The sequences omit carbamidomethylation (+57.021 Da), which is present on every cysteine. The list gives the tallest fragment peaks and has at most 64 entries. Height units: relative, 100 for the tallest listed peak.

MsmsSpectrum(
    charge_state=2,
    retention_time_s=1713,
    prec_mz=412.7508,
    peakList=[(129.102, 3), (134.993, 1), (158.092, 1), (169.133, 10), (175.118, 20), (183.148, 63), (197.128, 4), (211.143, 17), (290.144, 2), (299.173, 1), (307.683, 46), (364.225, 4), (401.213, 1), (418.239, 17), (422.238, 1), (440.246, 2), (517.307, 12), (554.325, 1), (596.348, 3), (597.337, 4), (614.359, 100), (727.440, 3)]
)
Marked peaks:
ion	m/z
y1	175.118
y2	290.144
y3	418.239
y4	517.307
y5	614.359
y5 2+	307.683
y6	727.440
y6 2+	364.225
b2	211.143
y1-NH3	158.092
y3-NH3	401.213
y5-H2O	596.348
y5-NH3	597.337
y5-NH3 2+	299.173
a2	183.148
internal PV-CO	169.133
internal PV	197.128
internal PVKD	440.246
Candidate peptides: {"PLPVKDR": 0.99}
Formula: C37H65N11O10
Error: -5.5 ppm
Matched intensity: 98%
Cleavages seen: 6 of 6
From protein: Ropporin-1-like protein (ROPN1L, Q96C74)
Organism: Homo sapiens
Observed mass: 823.487 Da
Order not shown by the fragments: none

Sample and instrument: Species of origin: Homo sapiens. Precursor fragmentation: HCD.